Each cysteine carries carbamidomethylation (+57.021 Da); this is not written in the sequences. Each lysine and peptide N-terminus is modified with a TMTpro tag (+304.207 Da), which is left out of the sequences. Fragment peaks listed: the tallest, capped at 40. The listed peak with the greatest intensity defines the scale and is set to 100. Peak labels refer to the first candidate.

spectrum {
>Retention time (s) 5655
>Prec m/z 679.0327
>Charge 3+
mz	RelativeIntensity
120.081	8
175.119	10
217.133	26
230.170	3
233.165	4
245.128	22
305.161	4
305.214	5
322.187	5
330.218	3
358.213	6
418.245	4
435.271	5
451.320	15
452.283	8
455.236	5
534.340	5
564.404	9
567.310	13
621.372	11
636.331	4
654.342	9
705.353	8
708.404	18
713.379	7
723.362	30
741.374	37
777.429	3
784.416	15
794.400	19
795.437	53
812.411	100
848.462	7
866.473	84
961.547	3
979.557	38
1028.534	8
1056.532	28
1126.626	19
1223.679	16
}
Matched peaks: y1 +R 175.12; y2 +F 322.19; y3 +L 435.27; y4 +V 534.34; y5 +S 621.37; y6 +S 708.40; y7 +S 795.44; y8 +A 866.47; y9 +I 979.56; y10 +F 1126.63; y11 +P 1223.68; b1 +F 452.28; b2 +D 567.31; b3 +S 654.34; b4 +S 741.37; b5 +A 812.41; b7 +PF 1056.53; y2-NH3 305.16; y3-NH3 418.25; y7-H2O 777.43; y8-H2O 848.46; y9-H2O 961.55; b3-H2O 636.33; b4-H2O 723.36; b5-H2O 794.40; a4 713.38; a5 784.42; a7 1028.53; internal PF-CO 217.13; internal PF 245.13; internal PFI 358.21; immonium F 120.08; cleaved tag 305.21
Best match: FDSSAPFIASSSVLFR
How sure: high
Other candidates: -
Modified residues: only the fixed ones
Precursor mass error: +0.8 ppm
Backbone bonds with an ion: 15 of 15
Protein match: Cadherin EGF LAG seven-pass G-type receptor 2 (Celsr2, Q9QYP2)
Protein positions: 474-489
Precursor neutral mass: 2034.076 Da
Residues the ladder does not order: none

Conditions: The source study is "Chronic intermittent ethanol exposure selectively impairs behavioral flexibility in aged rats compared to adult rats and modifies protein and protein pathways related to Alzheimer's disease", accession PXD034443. The sample is from Rattus norvegicus. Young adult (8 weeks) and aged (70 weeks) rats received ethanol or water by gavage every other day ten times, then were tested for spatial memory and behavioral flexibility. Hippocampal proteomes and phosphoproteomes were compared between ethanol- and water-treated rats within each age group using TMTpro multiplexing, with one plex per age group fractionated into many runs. Experimental condition: material: hippocampus; time: aged (70 weeks old at start); tmt mix: ethanol gavage and water gavage rats; fraction: 15. The digesting enzyme was trypsin. Spectra from Q Exactive HF.